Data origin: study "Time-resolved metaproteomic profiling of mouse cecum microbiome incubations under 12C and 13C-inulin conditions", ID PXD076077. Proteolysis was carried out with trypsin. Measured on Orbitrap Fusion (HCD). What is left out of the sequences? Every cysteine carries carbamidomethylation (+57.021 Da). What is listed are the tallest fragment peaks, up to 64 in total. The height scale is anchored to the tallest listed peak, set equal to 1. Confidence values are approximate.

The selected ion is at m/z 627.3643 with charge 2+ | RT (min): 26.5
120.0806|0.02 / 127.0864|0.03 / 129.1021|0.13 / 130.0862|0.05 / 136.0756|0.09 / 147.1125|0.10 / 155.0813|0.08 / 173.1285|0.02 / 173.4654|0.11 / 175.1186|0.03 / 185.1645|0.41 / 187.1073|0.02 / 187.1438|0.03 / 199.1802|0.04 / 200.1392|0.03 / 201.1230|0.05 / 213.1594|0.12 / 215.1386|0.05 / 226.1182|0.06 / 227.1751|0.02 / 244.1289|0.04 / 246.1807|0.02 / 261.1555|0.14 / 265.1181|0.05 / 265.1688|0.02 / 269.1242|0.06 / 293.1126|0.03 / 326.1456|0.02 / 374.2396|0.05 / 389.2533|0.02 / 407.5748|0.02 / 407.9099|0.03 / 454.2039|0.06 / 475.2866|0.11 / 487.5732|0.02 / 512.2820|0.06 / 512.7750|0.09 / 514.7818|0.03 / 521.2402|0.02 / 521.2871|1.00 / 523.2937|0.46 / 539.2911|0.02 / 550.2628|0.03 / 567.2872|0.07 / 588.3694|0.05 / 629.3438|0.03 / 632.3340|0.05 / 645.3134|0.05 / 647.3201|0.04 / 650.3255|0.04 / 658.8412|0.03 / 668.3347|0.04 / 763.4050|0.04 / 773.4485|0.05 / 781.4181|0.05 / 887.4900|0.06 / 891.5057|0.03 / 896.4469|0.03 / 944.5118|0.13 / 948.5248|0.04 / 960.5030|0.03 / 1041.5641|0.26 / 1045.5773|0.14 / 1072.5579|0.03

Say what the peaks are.
y1 +K: 147.1125
y2 +N: 261.1555
y3 +I: 374.2396
y4 +T: 475.2866
y5 +I: 588.3694
y7 +GQ: 773.4485
y8 +N: 887.4900
y9 +G: 944.5118
y10 +P: 1041.5641
y10++: 521.2871
b2 +LV: 213.1594
y1-H2O: 129.1021
y1-NH3: 130.0862
y2-NH3: 244.1289
y10-H2O++: 512.2820
y10-NH3++: 512.7750
a2: 185.1645
internal PG-CO: 127.0864
internal PG: 155.0813
internal IT-CO: 187.1438
internal IT: 215.1386
internal PGN: 269.1242
internal PGNG: 326.1456
internal PGNGQ: 454.2039
internal PGNGQI: 567.2872

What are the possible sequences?
#1 LVPGNGQITINK (99%)

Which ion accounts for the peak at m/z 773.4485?
m/z 773.4485 represents y7, namely the last 7 residues (GQITINK), charge 1+.

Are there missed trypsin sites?
Missed sites: 0.

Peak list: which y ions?
y1, y2, y3, y4, y5, y7, y8, y9 and y10.